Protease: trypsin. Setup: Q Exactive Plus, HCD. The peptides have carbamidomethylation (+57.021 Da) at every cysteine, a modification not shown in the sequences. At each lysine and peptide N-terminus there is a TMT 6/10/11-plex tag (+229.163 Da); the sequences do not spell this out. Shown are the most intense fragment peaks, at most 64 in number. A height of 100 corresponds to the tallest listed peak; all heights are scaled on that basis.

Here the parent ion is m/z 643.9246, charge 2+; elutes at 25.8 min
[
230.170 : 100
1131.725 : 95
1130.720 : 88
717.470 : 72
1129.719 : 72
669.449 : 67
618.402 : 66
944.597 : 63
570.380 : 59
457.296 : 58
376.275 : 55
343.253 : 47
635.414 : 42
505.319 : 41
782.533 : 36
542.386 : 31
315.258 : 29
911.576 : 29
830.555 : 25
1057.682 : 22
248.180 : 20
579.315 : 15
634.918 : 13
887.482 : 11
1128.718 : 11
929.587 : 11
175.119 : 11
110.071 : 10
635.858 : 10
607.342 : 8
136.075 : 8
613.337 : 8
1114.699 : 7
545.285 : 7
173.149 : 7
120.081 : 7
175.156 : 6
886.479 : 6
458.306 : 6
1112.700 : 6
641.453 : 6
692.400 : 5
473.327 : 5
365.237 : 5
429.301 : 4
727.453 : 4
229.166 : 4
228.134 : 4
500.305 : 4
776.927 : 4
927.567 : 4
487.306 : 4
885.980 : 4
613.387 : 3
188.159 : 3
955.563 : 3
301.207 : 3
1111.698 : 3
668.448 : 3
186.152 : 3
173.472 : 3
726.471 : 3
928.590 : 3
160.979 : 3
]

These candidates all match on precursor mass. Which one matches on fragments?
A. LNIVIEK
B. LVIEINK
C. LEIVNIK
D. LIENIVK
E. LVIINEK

A fits best. Per candidate, the matched b and y ions number 12 for A, 4 for B, 4 for C, 4 for D and 6 for E.

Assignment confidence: near certain
Annotation: int NI at 228.134, cleaved tag at 230.170, a(1) at 315.258, b(1) at 343.253, y(1) at 376.275, a(2) at 429.301, b(2) at 457.296, y(2)-H2O at 487.306, y(2) at 505.319, a(3) at 542.386, b(3) at 570.380, y(3) at 618.402, precursor-H2O++ at 634.918, precursor-NH3++ at 635.414, a(4) at 641.453, b(4) at 669.449, y(4) at 717.470, b(5) at 782.533, y(5) at 830.555, b(6) at 911.576, y(6)-NH3 at 927.567, y(6) at 944.597